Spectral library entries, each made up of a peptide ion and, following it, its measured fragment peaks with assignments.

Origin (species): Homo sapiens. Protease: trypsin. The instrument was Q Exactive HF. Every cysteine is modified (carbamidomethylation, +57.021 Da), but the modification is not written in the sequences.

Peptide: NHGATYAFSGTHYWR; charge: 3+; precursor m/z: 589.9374
129.10: 981
130.09: 366
136.08: 465 Y immonium
147.11: 529
152.07: 361
157.13: 145
175.12: 691 y1
178.05: 403
185.16: 126
201.12: 130
203.10: 491
216.62: 141
231.10: 746
235.08: 659 b2-NH3
244.17: 531
252.11: 707 b2
267.12: 127
302.45: 144
325.12: 172
361.20: 172 y2
372.22: 550
498.27: 188
509.24: 121
524.26: 547 y3
601.28: 132
661.32: 215 y4
671.37: 225
698.30: 161 b7-NH3
698.42: 441
715.31: 384 b7
794.36: 200
797.49: 615
818.44: 362
819.39: 574 y6
844.43: 185
906.42: 999 y7
923.41: 400
995.48: 225
1053.49: 570 y8
1124.53: 124 y9
Est. probability: 0.99